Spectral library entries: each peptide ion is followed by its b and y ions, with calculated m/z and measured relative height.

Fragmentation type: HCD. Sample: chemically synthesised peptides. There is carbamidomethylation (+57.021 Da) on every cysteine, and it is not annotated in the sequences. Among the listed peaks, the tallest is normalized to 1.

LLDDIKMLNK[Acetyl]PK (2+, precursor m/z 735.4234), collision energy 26
147.113 [0.06] "y1"
227.175 [0.21] "b2"
244.166 [0.62] "y2"
342.202 [0.17] "b3"
414.271 [0.14] "y3"
450.770 [0.05] "y7 2+"
457.229 [0.73] "b4"
507.312 [0.26] "y8 2+"
528.314 [0.28] "y4"
564.826 [0.28] "y9 2+"
570.313 [0.29] "b5"
622.339 [0.98] "y10 2+"
641.398 [0.27] "y5"
678.881 [0.50] "y11 2+"
698.408 [0.06] "b6"
772.439 [0.74] "y6"
829.449 [0.19] "b7"
900.534 [1.00] "y7"
942.533 [0.12] "b8"
1013.618 [0.32] "y8"
1056.576 [0.06] "b9"
1128.645 [0.17] "y9"
1243.672 [0.48] "y10"

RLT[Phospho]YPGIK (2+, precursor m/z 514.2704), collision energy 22
147.113 [0.35] "y1"
260.197 [0.04] "y2"
270.192 [0.13] "b2"
414.271 [0.32] "y4"
451.206 [0.38] "b3"
577.334 [1.00] "y5"
614.270 [0.14] "b4"
768.344 [0.23] "b6"
881.428 [0.58] "b7"

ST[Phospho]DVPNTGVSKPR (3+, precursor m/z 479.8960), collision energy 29
175.119 [0.02] "y1"
244.153 [0.04] "y4 2+"
269.053 [0.02] "b2"
272.172 [0.09] "y2"
293.687 [0.02] "y5 2+"
322.198 [0.04] "y6 2+"
372.722 [0.05] "y7 2+"
384.080 [0.01] "b3"
400.267 [0.05] "y3"
429.743 [0.05] "y8 2+"
478.270 [1.00] "y9 2+"
487.299 [0.38] "y4"
527.804 [0.12] "y10 2+"
585.317 [0.04] "y11 2+"
586.367 [0.11] "y5"
643.389 [0.21] "y6"
744.436 [0.14] "y7"
858.479 [0.08] "y8"
955.532 [0.11] "y9"

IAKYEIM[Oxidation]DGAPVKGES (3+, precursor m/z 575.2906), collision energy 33
106.050 [0.09] "y1"
185.128 [0.17] "b2"
308.669 [0.59] "y6 2+"
313.223 [0.03] "b3"
359.710 [0.03] "b6 2+"
420.209 [0.59] "y4"
433.228 [0.03] "b7 2+"
476.287 [0.05] "b4"
490.742 [0.07] "b8 2+"
503.729 [0.01] "y10 2+"
519.277 [0.16] "y5"
605.329 [0.18] "b5"
616.330 [1.00] "y6"
687.367 [0.08] "y7"
718.413 [0.15] "b6"
744.389 [0.10] "y8"
745.390 [0.04] "b14 2+"
770.372 [0.04] "y14 2+"
805.890 [0.05] "y15 2+"
859.416 [0.14] "y9"
865.449 [0.02] "b7"
1006.451 [0.02] "y10"
1037.497 [0.03] "b9"
1108.534 [0.02] "b10"
1411.641 [0.01] "y13"

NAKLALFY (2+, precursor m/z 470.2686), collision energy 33
182.081 [1.00] "y1"
186.087 [0.08] "b2"
314.182 [0.07] "b3"
329.150 [0.38] "y2"
427.266 [0.11] "b4"
498.303 [0.34] "b5"
611.388 [0.54] "b6"
754.450 [0.06] "y6"
758.456 [0.13] "b7"

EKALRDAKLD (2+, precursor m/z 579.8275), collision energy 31
134.045 [0.02] "y1"
247.129 [0.23] "y2"
258.145 [0.03] "b2"
329.182 [0.06] "b3"
375.224 [0.04] "y3"
446.261 [0.11] "y4"
456.767 [0.37] "b8 2+"
513.309 [1.00] "b9 2+"
515.306 [0.12] "y9 2+"
713.394 [0.18] "b6"
717.389 [0.05] "y6"
784.431 [0.09] "b7"
830.473 [0.07] "y7"
901.510 [0.28] "y8"
912.526 [0.28] "b8"

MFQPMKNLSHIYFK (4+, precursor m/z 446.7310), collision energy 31
147.113 [0.27] "y1"
279.116 [0.05] "b2"
294.181 [0.25] "y2"
354.197 [0.09] "y5 2+"
397.713 [0.04] "y6 2+"
407.175 [0.04] "b3"
454.255 [0.04] "y7 2+"
457.245 [0.33] "y3"
459.916 [0.19] "y11 3+"
511.277 [0.07] "y8 2+"
551.625 [0.05] "y13 3+"
570.329 [0.19] "y4"
575.324 [0.24] "y9 2+"
640.845 [0.37] "y10 2+"
664.336 [0.04] "b11 2+"
689.371 [1.00] "y11 2+"
707.388 [0.15] "y5"
794.420 [0.19] "y6"
907.504 [0.07] "y7"
1021.547 [0.18] "y8"
1149.641 [0.11] "y9"
1280.682 [0.02] "y10"

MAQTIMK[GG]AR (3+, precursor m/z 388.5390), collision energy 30
175.119 [0.20] "y1"
203.085 [0.10] "b2"
244.651 [0.01] "y3 2+"
246.156 [0.33] "y2"
310.171 [0.06] "y4 2+"
331.143 [0.14] "b3"
366.713 [0.01] "y5 2+"
432.191 [0.16] "b4"
488.294 [0.60] "y3"
545.275 [0.02] "b5"
619.334 [1.00] "y4"
732.419 [0.19] "y5"
833.466 [0.26] "y6"

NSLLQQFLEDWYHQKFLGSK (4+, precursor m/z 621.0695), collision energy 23
202.082 [0.21] "b2"
315.166 [0.32] "b3"
428.250 [0.14] "b4"
550.947 [0.14] "y13 3+"
556.309 [0.18] "b5"
599.970 [0.07] "y14 3+"
642.656 [0.11] "y15 3+"
647.341 [0.14] "y10 2+"
684.367 [0.29] "b6"
685.343 [0.36] "y16 3+"
704.854 [0.36] "y11 2+"
723.037 [0.54] "y17 3+"
760.732 [0.43] "y18 3+"
789.743 [0.11] "y19 3+"
825.917 [1.00] "y13 2+"
831.436 [0.21] "b7"
837.899 [0.07] "b13 2+"
899.452 [0.46] "y14 2+"
963.481 [0.21] "y15 2+"
1027.510 [0.07] "y16 2+"

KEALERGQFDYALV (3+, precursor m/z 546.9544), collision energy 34
118.086 [0.61] "y1"
231.170 [0.28] "y2"
258.145 [0.04] "b2"
329.182 [0.05] "b3"
442.266 [0.02] "b4"
456.749 [0.06] "b8 2+"
530.283 [0.09] "b9 2+"
580.298 [0.01] "y5"
587.796 [1.00] "b10 2+"
655.841 [0.23] "y11 2+"
669.328 [0.66] "b11 2+"
691.359 [0.23] "y12 2+"
704.846 [0.83] "b12 2+"
727.410 [0.02] "b6"
761.388 [0.09] "b13 2+"
912.490 [0.04] "b8"
1059.558 [0.01] "b9"
1174.585 [0.09] "b10"
1337.648 [0.01] "b11"

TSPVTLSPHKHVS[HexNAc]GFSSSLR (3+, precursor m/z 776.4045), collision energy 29
175.119 [0.20] "y1"
189.087 [1.00] "b2"
286.140 [0.11] "b3"
385.208 [0.41] "b4"
549.299 [0.59] "y5"
593.322 [0.16] "b11 2+"
599.340 [0.11] "b6"
642.857 [0.52] "b12 2+"
686.372 [0.36] "b7"
696.367 [0.13] "y6"
753.389 [0.34] "y7"
821.421 [0.66] "y13 2+"
864.937 [0.62] "y14 2+"
921.479 [0.77] "y15 2+"
972.003 [1.00] "y16 2+"
1021.537 [0.16] "y17 2+"
1043.500 [0.34] "y8"
1070.063 [0.89] "y18 2+"
1279.628 [0.11] "y10"

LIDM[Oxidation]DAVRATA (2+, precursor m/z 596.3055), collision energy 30
191.103 [0.08] "y2"
227.175 [0.31] "b2"
342.202 [0.14] "b3"
418.241 [0.23] "y4"
465.739 [0.06] "b8 2+"
483.221 [0.10] "y9 2+"
501.258 [0.10] "b9 2+"
517.309 [0.17] "y5"
588.346 [0.21] "y6"
703.373 [0.28] "y7"
850.409 [0.22] "y8"
965.436 [1.00] "y9"
1078.520 [0.04] "y10"